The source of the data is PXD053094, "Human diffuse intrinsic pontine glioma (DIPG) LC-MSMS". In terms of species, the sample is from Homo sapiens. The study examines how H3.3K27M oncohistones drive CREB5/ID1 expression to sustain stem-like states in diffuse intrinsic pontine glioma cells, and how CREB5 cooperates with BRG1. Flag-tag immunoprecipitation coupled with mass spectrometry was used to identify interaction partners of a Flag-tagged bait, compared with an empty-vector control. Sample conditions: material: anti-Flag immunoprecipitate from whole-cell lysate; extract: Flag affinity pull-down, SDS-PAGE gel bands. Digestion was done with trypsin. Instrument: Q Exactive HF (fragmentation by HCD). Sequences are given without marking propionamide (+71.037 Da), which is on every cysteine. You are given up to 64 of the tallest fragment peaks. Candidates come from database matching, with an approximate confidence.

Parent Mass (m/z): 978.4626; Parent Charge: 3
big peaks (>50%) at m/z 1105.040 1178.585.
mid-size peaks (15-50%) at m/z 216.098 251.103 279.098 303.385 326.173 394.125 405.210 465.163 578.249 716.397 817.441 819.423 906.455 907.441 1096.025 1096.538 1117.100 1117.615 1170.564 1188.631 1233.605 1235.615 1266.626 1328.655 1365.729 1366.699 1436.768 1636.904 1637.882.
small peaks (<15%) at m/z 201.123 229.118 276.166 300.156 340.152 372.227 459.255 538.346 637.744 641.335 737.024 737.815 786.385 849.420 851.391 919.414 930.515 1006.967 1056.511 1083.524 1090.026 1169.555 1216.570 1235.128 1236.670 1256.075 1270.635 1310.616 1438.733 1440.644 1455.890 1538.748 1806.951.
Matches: {"DYDALFPVAEDISLLQQASSVLDETR plus a calcium ion in place of two protons (+37.947 Da), site not determined": "toss-up"}
Measured neutral mass: 2932.366 Da
Peak annotations: y2 (276.166); y3 (405.210); y7 (819.423); y8 (906.455); y11 (1233.605); y18^2 (1006.967); y19^2 (1056.511); y20^2 (1105.040); y21^2 (1178.585); y22^2 (1235.128); y23^2 (1270.635); b2 (279.098); b3 (394.125); b4 (465.163); b5 (578.249); y11-NH3 (1216.570); y20-H2O^2 (1096.025); y20-NH3^2 (1096.538); y21-H2O^2 (1169.555); a2 (251.103); int(IS) (201.123); int(LD) (229.118); int(DAL) (300.156)